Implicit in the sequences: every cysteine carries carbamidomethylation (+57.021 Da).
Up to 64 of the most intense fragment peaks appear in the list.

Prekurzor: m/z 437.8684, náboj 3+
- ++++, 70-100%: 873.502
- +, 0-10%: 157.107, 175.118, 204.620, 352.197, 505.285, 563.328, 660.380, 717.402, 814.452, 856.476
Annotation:
157.107 y1-H2O
175.118 y1
Peptide matches:
1) GGRDWGEHNQR 0.60
Measured neutral mass: 1310.583 Da

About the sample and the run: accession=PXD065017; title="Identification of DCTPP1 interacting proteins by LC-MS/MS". Sample organism: Homo sapiens. Experimental condition: strain: HTR-8/SVneo; material: cell lysate; treatment: anti-HA immunoprecipitation; extract: anti-HA immunoprecipitate, in-gel tryptic digest. Protease for the digest: trypsin. Instrument = Orbitrap Eclipse. These are deconvoluted peaks, so an ion of higher charge, the precursor included, can appear at its 1+ m/z.